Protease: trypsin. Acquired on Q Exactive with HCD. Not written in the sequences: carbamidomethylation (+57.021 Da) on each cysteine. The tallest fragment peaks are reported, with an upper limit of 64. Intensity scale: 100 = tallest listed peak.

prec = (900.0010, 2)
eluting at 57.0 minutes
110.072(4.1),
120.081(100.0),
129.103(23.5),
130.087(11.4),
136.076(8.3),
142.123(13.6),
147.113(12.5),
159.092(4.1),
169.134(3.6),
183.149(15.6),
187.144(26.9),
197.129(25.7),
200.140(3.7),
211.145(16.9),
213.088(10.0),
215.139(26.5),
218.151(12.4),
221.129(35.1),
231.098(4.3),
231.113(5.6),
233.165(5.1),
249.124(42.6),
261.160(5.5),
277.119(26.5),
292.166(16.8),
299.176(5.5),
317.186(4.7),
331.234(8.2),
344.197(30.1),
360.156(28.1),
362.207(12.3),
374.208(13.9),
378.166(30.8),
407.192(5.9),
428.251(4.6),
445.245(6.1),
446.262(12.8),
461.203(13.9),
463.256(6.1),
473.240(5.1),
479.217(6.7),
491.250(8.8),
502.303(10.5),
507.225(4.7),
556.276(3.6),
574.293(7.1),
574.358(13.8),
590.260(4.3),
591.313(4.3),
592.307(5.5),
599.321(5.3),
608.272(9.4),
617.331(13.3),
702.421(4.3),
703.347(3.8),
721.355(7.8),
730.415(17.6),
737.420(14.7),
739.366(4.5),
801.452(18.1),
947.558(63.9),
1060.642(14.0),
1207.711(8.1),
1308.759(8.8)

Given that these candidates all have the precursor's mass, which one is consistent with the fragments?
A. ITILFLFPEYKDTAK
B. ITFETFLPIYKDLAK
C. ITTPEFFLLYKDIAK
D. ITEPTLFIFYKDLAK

B, ITFETFLPIYKDLAK. Tally of matched b and y ions: 3 for A, 14 for B, 7 for C and 7 for D.

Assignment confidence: 0.99
Annotated peaks:
120.081: immonium F
947.558: y8
249.124: internal TF
221.129: internal TF-CO
378.166: internal TFE
344.197: b3-H2O
360.156: internal TFE-H2O
187.144: a2
215.139: b2
277.119: internal FE
197.129: b2-H2O
129.103: y1-H2O
730.415: internal PIYKDL
211.145: internal LP
292.166: internal YK
183.149: internal LP-CO
737.420: y6
1060.642: y9
374.208: internal PIY
574.358: y5
617.331: internal PIYKD
446.262: y4
147.113: y1
218.151: y2
362.207: b3
130.087: y1-NH3
502.303: internal PIYK
213.088: internal ET-H2O
491.250: b4
1308.759: y11
136.076: immonium Y
331.234: y3
1207.711: y10
721.355: b6-H2O
574.293: b5-H2O
479.217: internal TFET
463.256: a4
407.192: internal YKD
231.113: internal TF-H2O
261.160: internal FL
233.165: internal FL-CO
473.240: b4-H2O
428.251: y4-H2O
739.366: b6
231.098: internal ET
200.140: y2-H2O